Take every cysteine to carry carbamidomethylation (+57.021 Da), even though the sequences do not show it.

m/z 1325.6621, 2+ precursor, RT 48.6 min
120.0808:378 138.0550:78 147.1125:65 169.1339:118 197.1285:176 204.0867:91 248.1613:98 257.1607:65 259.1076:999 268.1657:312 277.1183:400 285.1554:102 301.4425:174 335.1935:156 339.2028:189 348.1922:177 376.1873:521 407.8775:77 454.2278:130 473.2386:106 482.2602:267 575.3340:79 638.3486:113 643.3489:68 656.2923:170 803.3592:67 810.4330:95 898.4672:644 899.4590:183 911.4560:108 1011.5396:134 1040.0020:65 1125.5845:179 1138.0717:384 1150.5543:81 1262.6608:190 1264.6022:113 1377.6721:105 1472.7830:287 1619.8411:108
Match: [Acetyl]-SFVPVAADSDFPIHNLPYGVFSTK
Probability correct: 0.99
Mods: acetylation on the N-terminus; Backbone bonds with an ion: 17 of 23; Source protein: Fumarylacetoacetase (FAH, A0A9L0TDU3); Residues: 2-25
Interpreted peaks:
mz,ion
120.0808,Imm-F
147.1125,y1
169.1339,internal VP-CO
197.1285,internal VP
248.1613,y2
259.1076,b2-H2O
268.1657,internal PVA
277.1183,b2
335.1935,y3
339.2028,internal PVAA
348.1922,a3
376.1873,b3
454.2278,internal PVAAD
473.2386,b4
482.2602,y4
638.3486,y6
643.3489,b6
810.4330,y14 2+
898.4672,y8
911.4560,y16 2+
1011.5396,y9
1040.0020,y19 2+
1125.5845,y10
1138.0717,y21 2+
1262.6608,y11
1472.7830,y13
1619.8411,y14

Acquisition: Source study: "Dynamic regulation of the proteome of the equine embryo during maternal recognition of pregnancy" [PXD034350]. In terms of species, the sample is from Equus caballus. Sample details: material: embryo (conceptus). Cleaved with trypsin. Spectra from Q Exactive HF, fragmentation method HCD.